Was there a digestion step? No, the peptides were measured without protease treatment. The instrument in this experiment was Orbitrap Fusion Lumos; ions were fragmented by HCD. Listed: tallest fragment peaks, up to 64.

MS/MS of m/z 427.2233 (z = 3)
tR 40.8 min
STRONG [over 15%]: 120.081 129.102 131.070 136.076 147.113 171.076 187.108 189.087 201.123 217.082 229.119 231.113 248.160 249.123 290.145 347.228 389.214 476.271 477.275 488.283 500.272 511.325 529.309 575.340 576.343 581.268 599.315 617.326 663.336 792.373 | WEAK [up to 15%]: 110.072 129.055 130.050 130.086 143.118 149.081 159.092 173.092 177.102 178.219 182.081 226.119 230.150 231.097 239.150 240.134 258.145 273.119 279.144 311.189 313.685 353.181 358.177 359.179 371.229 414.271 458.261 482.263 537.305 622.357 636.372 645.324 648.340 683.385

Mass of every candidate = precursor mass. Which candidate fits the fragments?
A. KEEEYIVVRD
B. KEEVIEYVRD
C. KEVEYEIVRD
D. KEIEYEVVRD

KEIEYEVVRD (D). Ion matches (b and y): 5 for A, 3 for B, 3 for C and 9 for D.

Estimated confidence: 0.99
Peaks accounted for:
m/z 136.08: imm(Y)
m/z 230.15: a2+
m/z 240.13: b2-H2O+
m/z 258.15: b2+
m/z 273.12: y2-NH3+
m/z 290.15: y2+
m/z 371.23: b3+
m/z 389.21: y3+
m/z 482.26: b4-H2O+
m/z 488.28: y4+
m/z 500.27: b4+
m/z 599.32: y5-H2O+
m/z 617.33: y5+
m/z 645.32: b5-H2O+
m/z 663.34: b5+
m/z 792.37: b6+